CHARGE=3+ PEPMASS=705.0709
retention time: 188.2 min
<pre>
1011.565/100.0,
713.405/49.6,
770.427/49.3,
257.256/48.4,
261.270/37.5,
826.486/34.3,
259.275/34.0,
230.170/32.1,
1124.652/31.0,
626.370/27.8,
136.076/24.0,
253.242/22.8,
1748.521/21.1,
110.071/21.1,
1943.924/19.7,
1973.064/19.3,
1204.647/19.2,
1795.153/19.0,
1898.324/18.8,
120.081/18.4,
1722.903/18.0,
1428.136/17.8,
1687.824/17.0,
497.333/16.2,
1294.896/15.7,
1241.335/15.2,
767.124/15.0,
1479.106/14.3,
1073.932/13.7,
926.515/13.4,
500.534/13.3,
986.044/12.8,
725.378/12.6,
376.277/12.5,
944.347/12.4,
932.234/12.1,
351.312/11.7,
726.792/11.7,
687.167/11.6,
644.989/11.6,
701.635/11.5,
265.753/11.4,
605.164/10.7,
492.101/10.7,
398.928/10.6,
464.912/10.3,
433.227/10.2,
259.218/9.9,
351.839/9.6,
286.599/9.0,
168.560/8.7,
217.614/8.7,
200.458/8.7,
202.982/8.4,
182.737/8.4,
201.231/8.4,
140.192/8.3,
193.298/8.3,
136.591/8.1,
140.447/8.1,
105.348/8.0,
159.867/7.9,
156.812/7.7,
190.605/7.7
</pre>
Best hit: (+229.16)-GPLTGDLAGLYLSSYK(+229.16), 99%
Chemical formula: C92[13C]8H159N19[15N]2O28 | Calculated mass: 2112.1873 Da | Intensity explained: 33% | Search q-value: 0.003 | Taxon: Mytilus galloprovincialis | Order not shown by the fragments: G1-L3, T4-D6, L7-G9, S14-Y15
Assigned peaks:
- 376.277: y1
- 626.370: y3
- 713.405: y4
- 826.486: y5
- 497.333: b3
- 770.427: b6
- 1011.565: b9
- 1124.652: b10
- 136.076: immonium Y
- 230.170: cleaved tag

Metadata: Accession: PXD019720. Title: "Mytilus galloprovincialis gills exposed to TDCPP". This one is from Mytilus galloprovincialis. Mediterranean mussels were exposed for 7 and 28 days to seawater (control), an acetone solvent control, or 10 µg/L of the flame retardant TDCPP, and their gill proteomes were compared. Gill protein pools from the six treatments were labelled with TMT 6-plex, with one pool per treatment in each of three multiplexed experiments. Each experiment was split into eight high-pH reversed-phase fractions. Cleaved with trypsin. The experiment used LTQ Orbitrap Elite as its mass spectrometer.